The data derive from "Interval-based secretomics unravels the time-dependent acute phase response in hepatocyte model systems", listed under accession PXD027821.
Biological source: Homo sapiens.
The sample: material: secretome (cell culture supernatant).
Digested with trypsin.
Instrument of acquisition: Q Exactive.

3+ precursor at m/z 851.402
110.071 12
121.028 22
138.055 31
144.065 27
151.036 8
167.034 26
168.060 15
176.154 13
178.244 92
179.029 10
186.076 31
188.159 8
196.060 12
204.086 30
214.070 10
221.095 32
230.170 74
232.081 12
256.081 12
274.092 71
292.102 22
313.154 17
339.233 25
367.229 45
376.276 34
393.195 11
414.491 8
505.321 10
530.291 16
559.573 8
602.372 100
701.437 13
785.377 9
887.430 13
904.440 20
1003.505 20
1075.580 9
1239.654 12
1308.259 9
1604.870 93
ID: (tmt)-HYEGSTVPEK(tmt), carrying O-linked sugar of composition HexNAc1Hex1NeuAc2 (+947.323 Da) at an undetermined site
Estimated probability: 90%
Measured neutral mass: 2551.184 Da
Ion assignments:
110.071 12 Imm-H
121.028 22 n/a
138.055 31 oxonium HexNAc fragment
144.065 27 oxonium HexNAc fragment
151.036 8 n/a
167.034 26 n/a
168.060 15 n/a
176.154 13 n/a
178.244 92 n/a
179.029 10 n/a
186.076 31 oxonium HexNAc-H2O
188.159 8 n/a
196.060 12 n/a
204.086 30 oxonium HexNAc
214.070 10 n/a
221.095 32 n/a
230.170 74 whole tag
232.081 12 n/a
256.081 12 n/a
274.092 71 oxonium NeuAc-H2O
292.102 22 oxonium NeuAc
313.154 17 n/a
339.233 25 a1
367.229 45 b1
376.276 34 y1
393.195 11 b5-H2O 2+
414.491 8 n/a
505.321 10 y2
530.291 16 b2
559.573 8 n/a
602.372 100 y3
701.437 13 y4
785.377 9 b5-H2O
887.430 13 n/a
904.440 20 b6
1003.505 20 b7
1075.580 9 y8
1239.654 12 n/a
1308.259 9 n/a
1604.870 93 Y0